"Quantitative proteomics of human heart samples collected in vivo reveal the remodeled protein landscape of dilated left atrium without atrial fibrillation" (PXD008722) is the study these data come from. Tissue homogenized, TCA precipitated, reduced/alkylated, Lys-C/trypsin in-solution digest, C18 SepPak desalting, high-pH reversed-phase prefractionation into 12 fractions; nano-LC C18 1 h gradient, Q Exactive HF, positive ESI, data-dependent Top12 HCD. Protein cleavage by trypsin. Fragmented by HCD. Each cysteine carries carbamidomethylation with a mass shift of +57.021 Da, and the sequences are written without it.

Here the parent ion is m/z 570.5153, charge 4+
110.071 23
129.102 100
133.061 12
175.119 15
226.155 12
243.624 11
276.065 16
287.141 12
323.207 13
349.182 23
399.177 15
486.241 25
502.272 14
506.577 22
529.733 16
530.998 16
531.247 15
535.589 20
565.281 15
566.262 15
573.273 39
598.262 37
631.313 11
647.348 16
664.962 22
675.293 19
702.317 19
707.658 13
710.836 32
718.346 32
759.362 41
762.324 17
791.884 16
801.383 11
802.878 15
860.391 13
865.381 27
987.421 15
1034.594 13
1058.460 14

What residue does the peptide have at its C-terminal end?
R, that is, arginine.

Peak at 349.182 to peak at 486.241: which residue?
Gap of 137.059 observed, consistent with residue mass 137.059 for histidine (H).

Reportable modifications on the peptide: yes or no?
None.

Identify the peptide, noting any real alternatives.
GTKGSEDSPPKHAGNNESHSSR
Confidence: very high

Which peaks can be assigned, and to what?
110.071 -> H immonium, 175.119 -> y1, 226.155 -> internal-PK, 243.624 -> y4^2+, 287.141 -> y5^2+, 323.207 -> internal-PPK, 349.182 -> y3, 399.177 -> y11^3+, 486.241 -> y4, 506.577 -> y14^3+, 529.733 -> y10^2+, 530.998 -> y20^4+, 531.247 -> y20^4+ isotope, 535.589 -> y15^3+, 566.262 -> p-17^4+, 573.273 -> y5, 598.262 -> y11^2+, 664.962 -> y19^3+, 675.293 -> b7, 702.317 -> y6, 707.658 -> y20^3+, 710.836 -> y13^2+, 759.362 -> y14^2+, 762.324 -> b8, 802.878 -> y15^2+, 860.391 -> y16^2+, 987.421 -> y9, 1058.460 -> y10